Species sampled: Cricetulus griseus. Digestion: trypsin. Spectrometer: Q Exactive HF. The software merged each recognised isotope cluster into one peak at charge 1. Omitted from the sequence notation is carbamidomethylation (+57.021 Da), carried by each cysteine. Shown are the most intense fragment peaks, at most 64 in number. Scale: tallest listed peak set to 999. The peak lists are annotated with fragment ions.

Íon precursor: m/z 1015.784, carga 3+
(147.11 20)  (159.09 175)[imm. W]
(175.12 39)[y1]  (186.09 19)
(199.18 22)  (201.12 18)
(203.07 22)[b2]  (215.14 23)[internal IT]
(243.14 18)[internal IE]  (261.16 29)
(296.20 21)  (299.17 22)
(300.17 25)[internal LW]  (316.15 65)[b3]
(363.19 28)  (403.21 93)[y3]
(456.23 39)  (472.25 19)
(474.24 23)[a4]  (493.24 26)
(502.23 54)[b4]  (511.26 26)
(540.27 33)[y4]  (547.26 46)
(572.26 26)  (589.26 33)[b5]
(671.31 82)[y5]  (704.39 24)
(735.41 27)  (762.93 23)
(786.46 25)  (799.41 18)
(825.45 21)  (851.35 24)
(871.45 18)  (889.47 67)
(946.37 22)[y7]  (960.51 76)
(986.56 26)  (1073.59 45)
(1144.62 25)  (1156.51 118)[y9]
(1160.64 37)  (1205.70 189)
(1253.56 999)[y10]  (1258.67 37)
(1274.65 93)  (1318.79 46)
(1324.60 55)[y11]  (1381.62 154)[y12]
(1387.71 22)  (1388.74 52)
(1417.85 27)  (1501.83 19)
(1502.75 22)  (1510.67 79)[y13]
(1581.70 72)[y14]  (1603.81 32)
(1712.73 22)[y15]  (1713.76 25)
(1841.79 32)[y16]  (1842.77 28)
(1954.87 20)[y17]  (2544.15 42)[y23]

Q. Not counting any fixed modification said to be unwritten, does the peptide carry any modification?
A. The answer is no.

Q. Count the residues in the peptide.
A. Its length is 27 residues.

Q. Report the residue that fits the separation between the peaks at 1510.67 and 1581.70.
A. The gap is 71.03, which matches alanine (A), residue mass 71.04.

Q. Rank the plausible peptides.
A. SDLWSCGITAIEMAEGAPPLCDMHPMR
Conf.: very high
Next best: nothing close

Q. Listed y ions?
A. y1, y3, y4, y5, y7, y9, y10, y11, y12, y13, y14, y15, y16, y17 and y23.

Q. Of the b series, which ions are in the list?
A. b2, b3, b4 and b5.

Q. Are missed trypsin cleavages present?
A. It has none.

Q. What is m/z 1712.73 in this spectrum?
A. Assignment for m/z 1712.73: y15, i.e. the last 15 residues (MAEGAPPLCDMHPMR), charge 1+.